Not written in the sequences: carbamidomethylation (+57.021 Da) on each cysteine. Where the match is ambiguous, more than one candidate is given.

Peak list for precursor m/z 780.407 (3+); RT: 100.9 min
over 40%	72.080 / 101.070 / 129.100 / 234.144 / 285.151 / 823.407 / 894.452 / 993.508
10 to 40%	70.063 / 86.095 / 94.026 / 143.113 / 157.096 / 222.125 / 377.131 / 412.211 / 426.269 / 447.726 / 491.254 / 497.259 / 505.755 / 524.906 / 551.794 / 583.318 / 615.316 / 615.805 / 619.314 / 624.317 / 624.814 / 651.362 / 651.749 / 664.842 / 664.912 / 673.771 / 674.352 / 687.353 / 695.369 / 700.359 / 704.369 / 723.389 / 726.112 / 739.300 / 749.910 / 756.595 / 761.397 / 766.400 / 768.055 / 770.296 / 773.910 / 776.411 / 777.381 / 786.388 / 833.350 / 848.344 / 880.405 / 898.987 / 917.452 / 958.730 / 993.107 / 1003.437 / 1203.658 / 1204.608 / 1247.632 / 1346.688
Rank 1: GVQYLNEIKDSVVAGFQWASK 0.99
Modifications: none
Molecular formula: C107H163N27O32
Matched intensity: 59%
Order not shown by the fragments: Y4-S11, W18-A19, S20-K21
Annotation:
234.144 → y2
491.254 → y4
619.314 → y5
766.400 → y6
823.407 → y7
412.211 → y7(2+)
894.452 → y8
447.726 → y8(2+)
993.508 → y9
497.259 → y9(2+)
761.397 → y20(3+)
157.096 → b2
285.151 → b3
1247.632 → b11
624.317 → b11(2+)
1346.688 → b12
723.389 → b13(2+)
786.388 → b7-H2O
615.316 → b11-H2O(2+)
615.805 → b11-NH3(2+)
664.842 → b12-H2O(2+)
749.910 → b14-H2O(2+)
129.100 → a2
72.080 → imm. V
86.095 → imm. L/I
101.070 → imm. Q
624.814 → b11(2+) iso1

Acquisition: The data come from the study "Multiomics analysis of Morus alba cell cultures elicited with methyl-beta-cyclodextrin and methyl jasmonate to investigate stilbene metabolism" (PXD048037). Biological source: Morus alba. Conditions of this sample: material: suspension culture cells; extract: total protein, phenol extraction, tryptic digest. For digestion, trypsin was used. Setup: 6550 iFunnel Q-TOF LC/MS, CID.